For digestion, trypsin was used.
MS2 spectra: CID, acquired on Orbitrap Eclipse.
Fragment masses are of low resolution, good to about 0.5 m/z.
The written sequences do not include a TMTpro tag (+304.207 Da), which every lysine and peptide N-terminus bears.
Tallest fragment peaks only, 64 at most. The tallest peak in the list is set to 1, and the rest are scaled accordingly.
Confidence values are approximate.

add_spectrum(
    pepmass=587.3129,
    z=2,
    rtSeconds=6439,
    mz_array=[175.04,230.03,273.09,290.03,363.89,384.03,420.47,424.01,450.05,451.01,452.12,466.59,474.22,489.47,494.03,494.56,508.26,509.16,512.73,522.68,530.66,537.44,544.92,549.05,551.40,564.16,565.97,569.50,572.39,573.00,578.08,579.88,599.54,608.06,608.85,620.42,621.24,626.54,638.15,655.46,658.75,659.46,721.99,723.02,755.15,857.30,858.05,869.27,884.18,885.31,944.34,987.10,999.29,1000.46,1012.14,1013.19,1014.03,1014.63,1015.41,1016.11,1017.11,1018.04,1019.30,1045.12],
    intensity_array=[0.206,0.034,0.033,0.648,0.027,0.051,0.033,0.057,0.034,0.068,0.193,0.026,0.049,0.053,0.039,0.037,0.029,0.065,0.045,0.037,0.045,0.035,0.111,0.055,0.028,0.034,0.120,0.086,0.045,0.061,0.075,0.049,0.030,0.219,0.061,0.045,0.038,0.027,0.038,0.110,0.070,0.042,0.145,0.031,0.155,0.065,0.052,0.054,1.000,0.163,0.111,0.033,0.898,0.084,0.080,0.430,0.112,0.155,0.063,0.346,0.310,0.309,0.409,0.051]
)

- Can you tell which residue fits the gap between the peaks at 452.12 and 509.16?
  The gap amounts to 57.04; the matching residue is glycine (G) at residue mass 57.02.

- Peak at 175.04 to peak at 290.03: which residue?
  That is a gap of 114.99, so it matches aspartate (D) (residue mass 115.03).

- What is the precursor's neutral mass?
  From (m/z − 1.00728) × 2 we get 1172.611 Da.

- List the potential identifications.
  FGVFEDR
Certainty: 0.95
Also possible: -

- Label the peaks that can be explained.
  884.18: b5
999.29: b6
290.03: y2
608.06: b3
175.04: y1
452.12: b1
885.31: b5 13C
755.15: b4
721.99: y6
565.97: y4
1000.46: b6 13C
578.08: precursor-H2O²⁺
509.16: b2
424.01: a1
549.05: y4-NH3
723.02: y6 13C

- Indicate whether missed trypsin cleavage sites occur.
  There are none.

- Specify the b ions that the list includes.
  b1, b2, b3, b4, b5 and b6.

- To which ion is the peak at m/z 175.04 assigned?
  The peak at m/z 175.04 is assigned to y1, which represents the last residue (R), charge 1+.

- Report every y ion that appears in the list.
  y1, y2, y4 and y6.